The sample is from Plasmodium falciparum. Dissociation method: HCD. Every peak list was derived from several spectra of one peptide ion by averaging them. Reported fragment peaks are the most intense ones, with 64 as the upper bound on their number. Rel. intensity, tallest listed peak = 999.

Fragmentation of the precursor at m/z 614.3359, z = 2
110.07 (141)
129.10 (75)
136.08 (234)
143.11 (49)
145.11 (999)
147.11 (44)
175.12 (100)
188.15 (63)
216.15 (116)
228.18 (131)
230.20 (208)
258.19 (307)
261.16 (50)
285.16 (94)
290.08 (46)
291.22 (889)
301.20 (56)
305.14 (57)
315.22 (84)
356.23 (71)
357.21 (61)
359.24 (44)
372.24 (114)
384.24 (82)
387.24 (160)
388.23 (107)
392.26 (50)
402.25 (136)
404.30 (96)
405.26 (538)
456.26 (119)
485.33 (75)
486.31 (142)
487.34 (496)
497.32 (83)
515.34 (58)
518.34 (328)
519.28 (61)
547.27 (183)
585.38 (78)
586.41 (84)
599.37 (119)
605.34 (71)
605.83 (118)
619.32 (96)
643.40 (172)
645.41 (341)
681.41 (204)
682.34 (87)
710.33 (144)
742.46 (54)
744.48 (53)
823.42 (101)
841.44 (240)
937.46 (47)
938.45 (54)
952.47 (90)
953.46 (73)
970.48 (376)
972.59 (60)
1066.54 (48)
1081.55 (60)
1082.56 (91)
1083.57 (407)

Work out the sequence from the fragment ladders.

Precursor m/z 614.3359 at 2+ works out to 1226.657 Da neutral mass.

y ions, from the C-terminus, starting at water plus a proton (19.018):
y1 291.22: +272.20 = K(+144.10)
y2 405.26: +114.04 = N
y3 518.34: +113.08 = L/I
y4 681.41: +163.07 = Y
y(n) 841.44: +160.03 = a gap, perhaps C + G
y(n) 970.48: +129.04 = E
What remains between the final y ion and the whole peptide (MH+)? 257.18 = L/I with the terminal +144.10

b ions: N-terminus first, starting mass one proton (1.007):
b1 258.19: +257.18 = L/I with the terminal +144.10
b2 387.24: +129.05 = E
b(n) 547.27: +160.03 = a gap, perhaps C + G
b(n) 710.33: +163.06 = Y
b(n) 823.42: +113.09 = L/I
b(n) 937.46: +114.04 = N
Remainder from the last b ion to MH+ minus water: 272.19 = K(+144.10)

From these steps alone: (itraq4)-LE{160.03}YLNK(itraq4). Read L as L or I.

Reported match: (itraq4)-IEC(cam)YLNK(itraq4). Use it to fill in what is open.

Gap 160.03 -> C(cam) (160.031)
Its calculated mass is 1226.657 Da, and the precursor gives 1226.657.

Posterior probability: 0.99
Fragment assignments: 145.11 tag ion, 291.22 y1, 405.26 y2, 970.48 y6, 518.34 y3, 258.19 b1, 841.44 y5, 136.08 Y immonium, 230.20 a1, 681.41 y4, 547.27 b3, 387.24 b2, 710.33 b4, 605.83 precursor-NH3^2, 388.23 y2-NH3, 823.42 b5, 952.47 y6-H2O, 682.34 a4, 953.46 y6-NH3, 605.34 precursor-H2O^2, 519.28 a3, 937.46 b6, 290.08 EC(cam) internal, 359.24 a2